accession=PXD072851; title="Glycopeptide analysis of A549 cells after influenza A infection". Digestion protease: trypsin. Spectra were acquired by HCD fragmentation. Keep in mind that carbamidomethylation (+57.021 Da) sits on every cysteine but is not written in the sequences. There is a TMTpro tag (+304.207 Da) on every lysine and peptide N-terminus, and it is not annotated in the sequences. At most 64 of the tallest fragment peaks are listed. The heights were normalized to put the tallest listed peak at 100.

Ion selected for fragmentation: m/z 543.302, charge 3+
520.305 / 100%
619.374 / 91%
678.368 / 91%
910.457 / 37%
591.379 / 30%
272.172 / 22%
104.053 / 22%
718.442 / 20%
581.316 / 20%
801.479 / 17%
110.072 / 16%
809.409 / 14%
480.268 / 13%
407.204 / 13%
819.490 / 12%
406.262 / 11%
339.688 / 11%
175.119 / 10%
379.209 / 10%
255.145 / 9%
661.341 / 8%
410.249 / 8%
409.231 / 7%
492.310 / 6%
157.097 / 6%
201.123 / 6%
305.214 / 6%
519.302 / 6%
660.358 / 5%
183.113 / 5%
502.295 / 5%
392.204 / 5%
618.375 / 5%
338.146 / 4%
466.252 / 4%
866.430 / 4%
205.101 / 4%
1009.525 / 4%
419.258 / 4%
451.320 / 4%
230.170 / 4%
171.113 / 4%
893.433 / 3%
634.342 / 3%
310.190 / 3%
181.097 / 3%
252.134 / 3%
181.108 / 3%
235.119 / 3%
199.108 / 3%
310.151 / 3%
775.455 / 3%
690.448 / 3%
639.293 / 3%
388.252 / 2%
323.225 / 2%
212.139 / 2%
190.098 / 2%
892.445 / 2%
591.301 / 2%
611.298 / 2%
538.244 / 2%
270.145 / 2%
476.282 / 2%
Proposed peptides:
  TNVVTMPTAHPR: secure, 99%
Calculated monoisotopic mass: 1626.8837 Da
Explained intensity: 87%
Cleavages seen: 11 of 11
Protein: Treacle protein (TCOF1, Q13428)
Residues: 1019-1030
Precursor neutral mass: 1626.884 Da
Stretches of unproven order: none
Labelled peaks:
175.119	y1
272.172	y2
409.231	y3
480.268	y4
581.316	y5
678.368	y6
339.688	y6 2+
809.409	y7
910.457	y8
1009.525	y9
406.262	b1
520.305	b2
619.374	b3
718.442	b4
819.490	b5
255.145	y2-NH3
392.204	y3-NH3
660.358	y6-H2O
661.341	y6-NH3
892.445	y8-H2O
893.433	y8-NH3
502.295	b2-H2O
801.479	b5-H2O
492.310	a2
591.379	a3
690.448	a4
171.113	internal PT-CO
181.097	internal PT-H2O
183.113	internal VT-H2O
199.108	internal PT
201.123	internal VT
235.119	internal HP
252.134	internal PTA-H2O
270.145	internal PTA
310.151	internal TAH
407.204	internal PTAH
104.053	imm(M)
110.072	imm(H)
305.214	cleaved tag